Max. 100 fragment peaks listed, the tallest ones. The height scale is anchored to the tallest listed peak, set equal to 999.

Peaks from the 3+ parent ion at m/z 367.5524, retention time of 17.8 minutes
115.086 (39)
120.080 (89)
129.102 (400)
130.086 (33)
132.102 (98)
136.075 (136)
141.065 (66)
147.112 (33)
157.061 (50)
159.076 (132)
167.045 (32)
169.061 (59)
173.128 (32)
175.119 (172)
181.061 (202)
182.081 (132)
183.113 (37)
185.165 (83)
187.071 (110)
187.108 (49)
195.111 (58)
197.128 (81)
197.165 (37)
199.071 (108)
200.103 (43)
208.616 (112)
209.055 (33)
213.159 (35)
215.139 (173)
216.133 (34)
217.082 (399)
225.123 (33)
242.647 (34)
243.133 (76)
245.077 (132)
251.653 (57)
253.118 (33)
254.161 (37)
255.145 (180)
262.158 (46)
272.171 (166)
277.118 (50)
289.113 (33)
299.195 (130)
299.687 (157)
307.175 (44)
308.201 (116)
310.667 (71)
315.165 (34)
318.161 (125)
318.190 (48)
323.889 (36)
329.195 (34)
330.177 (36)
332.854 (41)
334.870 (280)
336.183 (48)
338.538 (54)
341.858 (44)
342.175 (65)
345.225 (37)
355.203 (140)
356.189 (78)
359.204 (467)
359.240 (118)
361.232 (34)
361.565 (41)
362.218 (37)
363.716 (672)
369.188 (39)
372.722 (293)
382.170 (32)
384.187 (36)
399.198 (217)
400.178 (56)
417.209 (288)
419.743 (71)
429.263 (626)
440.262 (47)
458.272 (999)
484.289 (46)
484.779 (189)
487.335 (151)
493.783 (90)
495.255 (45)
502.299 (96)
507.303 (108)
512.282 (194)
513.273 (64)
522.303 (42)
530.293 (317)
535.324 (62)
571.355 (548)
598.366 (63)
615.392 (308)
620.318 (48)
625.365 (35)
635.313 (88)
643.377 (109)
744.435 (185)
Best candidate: KSNSIIVSPR (0.99)
Molecular formula: C47H85N15O15
Monoisotopic mass: 1099.6350 Da
Precursor error: +0.4 ppm
Bonds covered: 8 of 9
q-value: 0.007
Neutral mass: 1099.635 Da
Peak assignments:
  175.119 y1
  200.103 b4-H2O 2+
  216.133 b2
  254.161 y2-H2O
  255.145 y2-NH3
  272.171 y2
  289.113 internal-SNS
  315.165 internal-NSI
  330.177 b3
  342.175 y3-NH3
  359.204 y3
  399.198 b4-H2O
  417.209 b4
  440.262 y4-H2O
  458.272 y4
  502.299 a5
  512.282 b5-H2O
  530.293 b5
  571.355 y5
  625.365 b6-H2O
  643.377 b6

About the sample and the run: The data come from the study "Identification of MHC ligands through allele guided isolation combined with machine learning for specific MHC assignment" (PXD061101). The sample was obtained from Homo sapiens. Recorded for this sample: strain: LP-1; material: cell line MHC class I immunopeptides; extract: sequential acetonitrile elution (mix). No protease step here; the peptides were measured undigested. The spectra come from Q Exactive, and fragmentation was by HCD.